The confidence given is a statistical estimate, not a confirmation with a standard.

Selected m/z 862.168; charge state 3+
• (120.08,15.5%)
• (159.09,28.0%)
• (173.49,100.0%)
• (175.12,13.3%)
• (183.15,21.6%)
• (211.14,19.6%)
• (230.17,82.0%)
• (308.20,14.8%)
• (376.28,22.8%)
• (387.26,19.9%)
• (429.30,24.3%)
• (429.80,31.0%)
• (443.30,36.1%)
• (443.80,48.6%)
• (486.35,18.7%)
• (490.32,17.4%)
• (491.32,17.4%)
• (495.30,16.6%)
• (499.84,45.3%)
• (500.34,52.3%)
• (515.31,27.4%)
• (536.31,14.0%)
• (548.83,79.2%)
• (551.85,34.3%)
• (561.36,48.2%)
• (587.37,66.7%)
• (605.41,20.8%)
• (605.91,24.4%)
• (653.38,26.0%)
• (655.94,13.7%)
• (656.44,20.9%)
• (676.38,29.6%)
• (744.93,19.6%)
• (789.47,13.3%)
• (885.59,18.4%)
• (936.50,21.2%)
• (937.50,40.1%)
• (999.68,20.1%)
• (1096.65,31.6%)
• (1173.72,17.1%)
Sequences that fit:
1. [+229.1629]-K[+229.1629]DSVTLAWEPPLIDGGAK[+229.1629] [90%]
Mods: a TMT 6/10/11-plex tag on the N-terminus, a TMT 6/10/11-plex tag on K1 and a TMT 6/10/11-plex tag on K18 | Monoisotopic mass: 2583.4881 Da | Matched intensity: 44%
Peak labels:
• (120.08,15.5%) "?"
• (159.09,28.0%) "Imm-W"
• (173.49,100.0%) "?"
• (175.12,13.3%) "?"
• (183.15,21.6%) "?"
• (211.14,19.6%) "?"
• (230.17,82.0%) "intact tag"
• (308.20,14.8%) "internal PPL"
• (376.28,22.8%) "y1"
• (387.26,19.9%) "?"
• (429.30,24.3%) "y2-H2O"
• (429.80,31.0%) "?"
• (443.30,36.1%) "?"
• (443.80,48.6%) "?"
• (486.35,18.7%) "?"
• (490.32,17.4%) "?"
• (491.32,17.4%) "?"
• (495.30,16.6%) "b5^2"
• (499.84,45.3%) "?"
• (500.34,52.3%) "?"
• (515.31,27.4%) "?"
• (536.31,14.0%) "internal PPLID"
• (548.83,79.2%) "y9^2"
• (551.85,34.3%) "b6^2"
• (561.36,48.2%) "y4"
• (587.37,66.7%) "b7^2"
• (605.41,20.8%) "?"
• (605.91,24.4%) "?"
• (653.38,26.0%) "?"
• (655.94,13.7%) "?"
• (656.44,20.9%) "?"
• (676.38,29.6%) "y5"
• (744.93,19.6%) "b9^2"
• (789.47,13.3%) "y6"
• (885.59,18.4%) "?"
• (936.50,21.2%) "?"
• (937.50,40.1%) "?"
• (999.68,20.1%) "?"
• (1096.65,31.6%) "y9"
• (1173.72,17.1%) "b7"

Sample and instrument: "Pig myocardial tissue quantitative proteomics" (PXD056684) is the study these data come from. The sample originates from Sus scrofa domesticus. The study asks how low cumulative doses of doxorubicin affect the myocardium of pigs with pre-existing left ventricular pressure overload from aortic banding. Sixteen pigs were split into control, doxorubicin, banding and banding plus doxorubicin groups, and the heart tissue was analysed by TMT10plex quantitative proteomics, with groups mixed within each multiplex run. Recorded for this sample: strain: Large White; material: myocardial tissue. Protease: trypsin. Instrument used: Orbitrap Fusion. Fragmentation used: HCD.